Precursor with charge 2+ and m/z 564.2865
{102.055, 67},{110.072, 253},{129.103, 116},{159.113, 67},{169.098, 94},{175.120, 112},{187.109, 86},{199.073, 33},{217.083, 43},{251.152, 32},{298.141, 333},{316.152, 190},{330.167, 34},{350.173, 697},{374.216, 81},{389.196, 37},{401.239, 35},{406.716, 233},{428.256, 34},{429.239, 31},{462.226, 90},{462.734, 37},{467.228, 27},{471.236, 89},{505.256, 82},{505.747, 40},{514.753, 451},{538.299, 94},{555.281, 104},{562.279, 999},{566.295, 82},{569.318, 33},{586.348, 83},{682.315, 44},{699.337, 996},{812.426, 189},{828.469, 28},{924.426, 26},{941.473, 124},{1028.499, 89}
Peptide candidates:
1. VSEIHGMAQR, 99%
Molecular formula: C46H78N16O15S | Monoisotopic mass: 1126.5553 Da | Matched intensity: 94% | Bond coverage: 8 of 9 | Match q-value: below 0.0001 | Stretches of unproven order: A8-Q9
Labelled peaks: {"102.06": "imm(E)", "110.07": "imm(H)", "159.11": "a2", "169.10": "b2-H2O", "175.12": "y1", "187.11": "b2", "199.07": "int. SE-H2O", "217.08": "int. SE", "251.15": "int. IH", "298.14": "b3-H2O", "316.15": "b3", "330.17": "int. SEI", "350.17": "y6^2", "374.22": "y3", "401.24": "a4", "406.72": "y7^2", "429.24": "b4", "462.23": "y8-H2O^2", "467.23": "int. SEIH", "471.24": "y8^2", "505.26": "y4", "505.75": "y9-H2O^2", "514.75": "y9^2", "538.30": "a5", "555.28": "parent-H2O^2", "562.28": "y5", "566.30": "b5", "682.32": "y6-NH3", "699.34": "y6", "812.43": "y7", "941.47": "y8", "1028.50": "y9"}

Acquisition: The biological material was derived from Desulfofundulus sp. TPOSR. Experimental condition: strain: TPOSR (DSM 110707); genome: GCF_011393055.1; material: cells; treatment: lactate (20 mM) as electron donor; time: mid-exponential phase. The proteins had been digested by trypsin. Fragmentation: HCD; instrument: Orbitrap Exploris 480.